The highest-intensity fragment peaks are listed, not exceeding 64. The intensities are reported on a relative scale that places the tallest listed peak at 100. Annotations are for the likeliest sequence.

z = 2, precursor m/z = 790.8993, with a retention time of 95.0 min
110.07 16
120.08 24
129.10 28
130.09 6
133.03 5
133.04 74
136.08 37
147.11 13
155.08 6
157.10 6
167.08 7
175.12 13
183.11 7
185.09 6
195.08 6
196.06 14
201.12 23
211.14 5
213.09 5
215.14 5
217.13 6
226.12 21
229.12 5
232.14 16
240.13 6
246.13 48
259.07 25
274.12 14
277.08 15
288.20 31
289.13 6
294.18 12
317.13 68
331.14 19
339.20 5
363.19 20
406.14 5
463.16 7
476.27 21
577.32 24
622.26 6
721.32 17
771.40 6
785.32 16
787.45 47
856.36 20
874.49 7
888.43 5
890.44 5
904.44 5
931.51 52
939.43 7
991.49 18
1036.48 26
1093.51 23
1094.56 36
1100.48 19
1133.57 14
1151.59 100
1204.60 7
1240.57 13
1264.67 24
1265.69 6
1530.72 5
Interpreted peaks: 147.11 is y1, 363.19 is y3, 476.27 is y4, 577.32 is y5, 787.45 is y7, 874.49 is y8, 931.51 is y9, 1094.56 is y10, 1151.59 is y11, 1264.67 is y12, 157.10 is b2, 317.13 is b3, 130.09 is y1-NH3, 1133.57 is y11-H2O, 129.10 is a2, 289.13 is a3, 167.08 is int SP-H2O, 185.09 is int SP, 211.14 is int PL, 215.14 is int LT, 246.13 is int C[Carbamidomethyl]I-CO, 274.12 is int C[Carbamidomethyl]I, 331.14 is int C[Carbamidomethyl]IG, 133.04 is Imm-C(cam), 136.08 is Imm-Y
Matches:
- GVC[Carbamidomethyl]IGYGSPLTLTDK | 99%
Modifications: carbamidomethylation on C3
Matched intensity: 59%
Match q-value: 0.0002
Protein: long-chain-fatty-acid--CoA ligase (MEDL_7214, A0A8S3Q9C2)

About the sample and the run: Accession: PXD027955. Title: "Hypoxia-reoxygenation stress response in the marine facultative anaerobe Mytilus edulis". Sample origin: Mytilus edulis. Enzyme: trypsin. Instrument | Q Exactive.